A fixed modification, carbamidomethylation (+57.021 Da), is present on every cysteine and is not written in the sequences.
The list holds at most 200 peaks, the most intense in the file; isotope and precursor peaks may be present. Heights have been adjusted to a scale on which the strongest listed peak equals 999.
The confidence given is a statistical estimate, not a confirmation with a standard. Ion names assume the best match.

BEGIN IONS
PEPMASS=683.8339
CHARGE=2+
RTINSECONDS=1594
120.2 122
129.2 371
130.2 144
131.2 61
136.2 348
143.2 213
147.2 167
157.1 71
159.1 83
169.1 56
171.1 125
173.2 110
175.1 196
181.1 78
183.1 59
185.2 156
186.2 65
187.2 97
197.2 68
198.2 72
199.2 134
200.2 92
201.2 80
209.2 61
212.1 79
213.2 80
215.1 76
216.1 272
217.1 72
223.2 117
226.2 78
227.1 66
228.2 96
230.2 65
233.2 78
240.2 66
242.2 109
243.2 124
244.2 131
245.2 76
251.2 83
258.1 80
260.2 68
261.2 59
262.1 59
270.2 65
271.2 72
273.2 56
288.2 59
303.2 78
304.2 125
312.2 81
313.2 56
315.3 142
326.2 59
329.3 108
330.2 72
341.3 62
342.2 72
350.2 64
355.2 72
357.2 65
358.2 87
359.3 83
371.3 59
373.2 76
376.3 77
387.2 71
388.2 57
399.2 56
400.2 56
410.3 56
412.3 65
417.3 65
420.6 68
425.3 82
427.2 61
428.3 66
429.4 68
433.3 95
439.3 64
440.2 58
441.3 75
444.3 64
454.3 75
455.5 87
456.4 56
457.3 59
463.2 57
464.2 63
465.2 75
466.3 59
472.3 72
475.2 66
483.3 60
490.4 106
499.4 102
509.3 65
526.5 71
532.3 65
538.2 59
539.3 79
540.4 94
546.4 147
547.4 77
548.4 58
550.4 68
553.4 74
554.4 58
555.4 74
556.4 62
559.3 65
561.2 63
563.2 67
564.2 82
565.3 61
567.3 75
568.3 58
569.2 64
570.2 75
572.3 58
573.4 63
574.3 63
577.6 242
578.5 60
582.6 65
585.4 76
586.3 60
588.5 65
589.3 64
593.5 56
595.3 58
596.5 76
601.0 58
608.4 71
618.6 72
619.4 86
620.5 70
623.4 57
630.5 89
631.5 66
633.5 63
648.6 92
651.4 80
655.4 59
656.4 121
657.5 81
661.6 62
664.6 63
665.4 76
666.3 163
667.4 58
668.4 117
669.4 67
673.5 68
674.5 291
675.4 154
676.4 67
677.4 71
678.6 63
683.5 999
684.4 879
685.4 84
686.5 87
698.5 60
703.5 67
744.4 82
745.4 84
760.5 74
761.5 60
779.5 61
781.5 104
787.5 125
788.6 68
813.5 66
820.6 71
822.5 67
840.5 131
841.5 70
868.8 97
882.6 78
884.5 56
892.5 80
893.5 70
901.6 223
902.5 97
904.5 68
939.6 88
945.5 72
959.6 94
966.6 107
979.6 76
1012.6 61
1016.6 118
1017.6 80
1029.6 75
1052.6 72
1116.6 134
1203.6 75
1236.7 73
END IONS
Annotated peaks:
y1	175.1
y2	304.2
y3	433.3
y4	546.4
y5	674.5
y6	787.5
y7	901.6
y8	1029.6
y9	1116.6
y10	1203.6
b2	251.2
b4	466.3
b2-H2O	233.2
a2	223.2
y6 13C	788.6
y7 13C	902.5
Proposed sequence: YSSQNIQLEER
Posterior probability: 99%
PTMs: none | Calculated monoisotopic mass: 1365.6525 Da | Precursor mass error: +0.6 ppm | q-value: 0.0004

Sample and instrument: The origin of the sample is Exaiptasia diaphana. The sample: material: host tissue fraction (symbionts removed). The peptides come from proteins digested with trypsin. The spectra come from Orbitrap Fusion Lumos, and fragmentation was by HCD. Fragment tolerance: 0.5 m/z.